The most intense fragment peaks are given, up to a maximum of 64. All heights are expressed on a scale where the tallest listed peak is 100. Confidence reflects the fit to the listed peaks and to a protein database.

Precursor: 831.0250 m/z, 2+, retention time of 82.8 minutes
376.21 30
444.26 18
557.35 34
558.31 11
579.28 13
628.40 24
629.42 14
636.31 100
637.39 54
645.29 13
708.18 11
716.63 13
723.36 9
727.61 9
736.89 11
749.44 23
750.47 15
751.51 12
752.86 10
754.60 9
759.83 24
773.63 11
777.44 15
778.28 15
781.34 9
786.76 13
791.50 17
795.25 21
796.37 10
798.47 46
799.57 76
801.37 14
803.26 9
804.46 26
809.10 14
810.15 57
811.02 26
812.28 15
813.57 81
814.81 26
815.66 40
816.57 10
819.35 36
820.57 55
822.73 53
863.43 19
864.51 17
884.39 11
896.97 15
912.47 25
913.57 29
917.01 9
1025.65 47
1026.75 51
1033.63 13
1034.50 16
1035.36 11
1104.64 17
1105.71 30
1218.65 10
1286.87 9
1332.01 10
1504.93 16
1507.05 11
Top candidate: (+229.16)-TLLAK(+42.01)NLPYK(+229.16)
Probability correct: 99%
Also possible: none
PTMs: a TMT 6/10/11-plex tag on the N-terminus, acetylation on K5 and a TMT 6/10/11-plex tag on K10 | Chemical formula: C73[13C]8H135N15[15N]2O19 | Mass error: +1.5 ppm | Matched intensity: 32% | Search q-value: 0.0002 | Source protein: Nucleolin (NCL, P19338) | Residues: 394-403 | Species: Homo sapiens | Residues whose order the peaks leave open: T1-L2, P8-Y9
Peak assignments:
y(1)	376.21
y(3)	636.31
y(4)	749.44
y(5)	863.43
y(6)	1033.63
y(7)	1104.64
b(2)	444.26
b(3)	557.35
b(4)	628.40
b(5)	798.47
b(6)	912.47
b(7)	1025.65
b(8)-NH3	1105.71
b(3) 13C	558.31
y(3) 13C	637.39

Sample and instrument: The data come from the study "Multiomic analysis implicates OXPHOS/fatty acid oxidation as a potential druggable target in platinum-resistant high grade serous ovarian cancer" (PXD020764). The sample under study is from Homo sapiens. Conditions of this sample: material: cells; health: high grade serous ovarian cancer; extract: acetyl-lysine peptide enrichment (acetylome); multiplexed conditions: cell line pairs (platinum-sensitive and resistant), carboplatin 8 h, 24 h or vehicle, plus bridge channel. Proteins were proteolysed with trypsin. Setup: Orbitrap Fusion, CID. The fragment scans are low resolution (about ±0.5 m/z).